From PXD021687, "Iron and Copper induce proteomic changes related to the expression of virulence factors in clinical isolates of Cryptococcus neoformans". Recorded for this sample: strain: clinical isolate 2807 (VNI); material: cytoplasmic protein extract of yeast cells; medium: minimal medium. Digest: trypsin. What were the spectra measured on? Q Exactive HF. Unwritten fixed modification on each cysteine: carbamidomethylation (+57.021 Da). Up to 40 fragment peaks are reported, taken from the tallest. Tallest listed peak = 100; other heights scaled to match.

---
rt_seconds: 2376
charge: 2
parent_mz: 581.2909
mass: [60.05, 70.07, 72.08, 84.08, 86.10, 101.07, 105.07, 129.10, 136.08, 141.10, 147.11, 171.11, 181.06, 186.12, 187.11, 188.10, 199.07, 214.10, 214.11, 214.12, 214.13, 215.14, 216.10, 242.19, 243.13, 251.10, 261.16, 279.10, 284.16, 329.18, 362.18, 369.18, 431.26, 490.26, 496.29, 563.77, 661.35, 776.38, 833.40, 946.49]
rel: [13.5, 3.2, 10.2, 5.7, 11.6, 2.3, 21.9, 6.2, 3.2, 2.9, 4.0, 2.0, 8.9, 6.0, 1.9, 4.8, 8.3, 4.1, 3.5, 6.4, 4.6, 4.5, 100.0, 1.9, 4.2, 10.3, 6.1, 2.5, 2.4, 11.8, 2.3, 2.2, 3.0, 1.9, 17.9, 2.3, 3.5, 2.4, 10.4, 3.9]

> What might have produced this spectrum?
{"SQIGDTEGLGGK": 0.99}

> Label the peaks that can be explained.
147.11 is y1 | 261.16 is y3 | 431.26 is y5 | 661.35 is y7 | 776.38 is y8 | 833.40 is y9 | 946.49 is y10 | 216.10 is b2 | 329.18 is b3 | 129.10 is y1-H2O | 186.12 is y2-H2O | 187.11 is y2-NH3 | 199.07 is b2-NH3 | 369.18 is b4-NH3 | 60.05 is a1 | 188.10 is a2 | 171.11 is int IG | 84.08 is imm. K-NH3 | 86.10 is imm. L/I | 101.07 is imm. Q

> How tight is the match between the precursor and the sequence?
Referenced to the computed m/z of 581.2909, the error is -0.1 ppm.

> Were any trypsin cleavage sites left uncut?
No missed sites.

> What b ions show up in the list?
b2 and b3.